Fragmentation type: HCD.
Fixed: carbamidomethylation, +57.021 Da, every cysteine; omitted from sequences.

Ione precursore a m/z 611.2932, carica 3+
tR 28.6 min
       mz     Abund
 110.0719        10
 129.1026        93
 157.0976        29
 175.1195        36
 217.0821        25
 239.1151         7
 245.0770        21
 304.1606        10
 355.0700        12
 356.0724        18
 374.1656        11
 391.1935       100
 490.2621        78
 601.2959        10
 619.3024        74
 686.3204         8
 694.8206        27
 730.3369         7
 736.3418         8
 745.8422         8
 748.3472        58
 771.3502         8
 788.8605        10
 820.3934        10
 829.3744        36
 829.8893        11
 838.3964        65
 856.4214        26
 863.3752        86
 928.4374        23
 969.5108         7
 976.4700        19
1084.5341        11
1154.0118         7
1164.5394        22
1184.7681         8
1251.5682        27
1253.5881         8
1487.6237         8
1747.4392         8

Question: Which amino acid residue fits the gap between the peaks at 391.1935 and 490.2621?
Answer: The difference is 99.0686, which corresponds to valine (V), residue mass 99.0684.

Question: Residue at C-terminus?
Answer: Arginine, symbol R.

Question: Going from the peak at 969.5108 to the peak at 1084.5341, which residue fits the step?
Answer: Peak-to-peak difference 115.0233; matches aspartate (D), residue mass 115.0269.

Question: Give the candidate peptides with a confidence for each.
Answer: GVVSTHSSTLDEEVSER, 99%

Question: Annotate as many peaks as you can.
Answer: [(110.0719, "imm. H"), (129.1026, "a2"), (157.0976, "b2"), (175.1195, "y1"), (217.0821, "int SE"), (239.1151, "int TH"), (245.0770, "int DE"), (304.1606, "y2"), (374.1656, "y3-NH3"), (391.1935, "y3"), (490.2621, "y4"), (601.2959, "y5-H2O"), (619.3024, "y5"), (694.8206, "y12++"), (730.3369, "y6-H2O"), (736.3418, "y13-H2O++"), (748.3472, "y6"), (788.8605, "y14++"), (829.3744, "b16++"), (829.8893, "y15-NH3++"), (838.3964, "y15++"), (856.4214, "b9"), (863.3752, "y7"), (969.5108, "b10"), (976.4700, "y8"), (1084.5341, "b11"), (1164.5394, "y10"), (1251.5682, "y11")]

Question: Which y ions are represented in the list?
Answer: y1, y2, y3, y4, y5, y6, y7, y8, y10, y11, y12, y14 and y15.

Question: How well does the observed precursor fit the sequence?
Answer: Theory gives m/z 611.2938; the error is then -1.0 ppm.

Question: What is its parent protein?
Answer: Protein FAM135B (FAM135B, Q49AJ0), residues 1075 to 1091.